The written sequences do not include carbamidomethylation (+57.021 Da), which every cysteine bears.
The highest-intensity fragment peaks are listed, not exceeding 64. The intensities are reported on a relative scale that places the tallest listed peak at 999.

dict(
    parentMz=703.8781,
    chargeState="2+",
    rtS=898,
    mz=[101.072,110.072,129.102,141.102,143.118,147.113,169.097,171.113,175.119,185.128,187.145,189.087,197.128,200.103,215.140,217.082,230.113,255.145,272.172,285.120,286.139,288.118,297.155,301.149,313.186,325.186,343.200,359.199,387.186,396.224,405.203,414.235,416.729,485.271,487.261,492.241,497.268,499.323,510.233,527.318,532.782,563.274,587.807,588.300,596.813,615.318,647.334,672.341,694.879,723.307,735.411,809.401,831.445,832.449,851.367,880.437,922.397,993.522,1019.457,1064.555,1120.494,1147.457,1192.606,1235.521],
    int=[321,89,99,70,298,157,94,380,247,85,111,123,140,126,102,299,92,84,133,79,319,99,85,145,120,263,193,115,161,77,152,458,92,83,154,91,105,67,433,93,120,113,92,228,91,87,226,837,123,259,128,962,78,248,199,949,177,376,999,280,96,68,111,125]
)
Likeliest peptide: LTQALAHGQGASPR
Confidence: firm
Explained intensity: 60%; Backbone bonds with an ion: 12 of 13; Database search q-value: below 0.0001; Neutral mass: 1405.742 Da; Order taken from the database: G10-A11
Peak identities: 175.12 = y1 +R, 272.17 = y2 +P, 359.20 = y3 +S, 487.26 = y5 +GA, 615.32 = y6 +Q, 672.34 = y7 +G, 809.40 = y8 +H, 405.20 = y8(2+), 880.44 = y9 +A, 993.52 = y10 +L, 497.27 = y10(2+), 1064.56 = y11 +A, 532.78 = y11(2+), 1192.61 = y12 +Q, 596.81 = y12(2+), 647.33 = y13(2+) +T, 215.14 = b2 +LT, 343.20 = b3 +Q, 414.24 = b4 +A, 527.32 = b5 +L, 735.41 = b7 +AH, 255.15 = y2-17, 587.81 = y12-18(2+), 588.30 = y12-17(2+), 197.13 = b2-18, 325.19 = b3-18, 396.22 = b4-18, 187.15 = a2, 499.32 = a5, 694.88 = precursor-18(2+), 185.13 = internal AL, 200.10 = internal QA, 230.11 = internal TQ, 301.15 = internal TQA, 313.19 = internal QAL, 101.07 = imm(Q), 110.07 = imm(H)
Another precursor seems to contribute: VADTPAQCATSER (2+, m/z 703.32): 171.11 = b2, 286.14 = b3, 387.19 = b4, 492.24 = y4, 563.27 = y5, 723.31 = y6, 851.37 = y7, 922.40 = y8, 1019.46 = y9

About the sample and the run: Source organism: Myxococcus xanthus DK 1622. Sample conditions: strain: DK1622 derivative. Proteins were digested with trypsin. The peptides were measured on Q Exactive.